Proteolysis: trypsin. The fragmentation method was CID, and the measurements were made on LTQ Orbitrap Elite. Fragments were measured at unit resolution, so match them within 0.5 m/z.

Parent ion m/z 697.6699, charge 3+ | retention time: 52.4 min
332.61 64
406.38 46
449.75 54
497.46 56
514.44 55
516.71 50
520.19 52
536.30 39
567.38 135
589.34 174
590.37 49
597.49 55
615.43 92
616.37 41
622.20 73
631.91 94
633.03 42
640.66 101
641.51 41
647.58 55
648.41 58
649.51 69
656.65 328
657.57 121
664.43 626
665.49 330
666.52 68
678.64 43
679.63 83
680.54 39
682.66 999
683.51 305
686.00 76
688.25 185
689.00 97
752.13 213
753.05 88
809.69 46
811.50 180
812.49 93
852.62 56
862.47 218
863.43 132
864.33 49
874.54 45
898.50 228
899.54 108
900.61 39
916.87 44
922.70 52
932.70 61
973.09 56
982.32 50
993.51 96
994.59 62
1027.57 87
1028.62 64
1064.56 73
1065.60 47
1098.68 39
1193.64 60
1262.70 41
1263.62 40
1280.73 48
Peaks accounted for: 406.38 (y6++), 449.75 (y7++), 497.46 (b9++), 514.44 (y8++), 567.38 (y4), 589.34 (b5), 590.37 (b5 iso1), 597.49 (b11++), 615.43 (y10++), 631.91 (b12-H2O++), 640.66 (b12++), 648.41 (a6), 664.43 (y5), 665.49 (y5 iso1), 679.63 (y11++), 752.13 (y13++), 811.50 (y6), 812.49 (y6 iso1), 862.47 (b8), 863.43 (b8 iso1), 898.50 (y7), 899.54 (y7 iso1), 922.70 (b16++), 932.70 (y16++), 973.09 (b17++), 993.51 (b9), 994.59 (b9 iso1), 1027.57 (y8), 1028.62 (y8 iso1), 1064.56 (b10), 1065.60 (b10 iso1), 1098.68 (y9), 1193.64 (b11), 1280.73 (b12)
Match: ARFVDSGEMAESFPYRTK (99%)
Modified residues: none | Elemental formula: C92H139N25O29S | Monoisotopic mass: 2089.9891 Da | Error: -0.6 ppm | Backbone bonds with an ion: 12 of 17 | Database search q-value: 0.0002 | Protein match: Histone acetyltransferase p300 (EP300, Q09472) | Organism: Homo sapiens | Observed mass: 2089.988 Da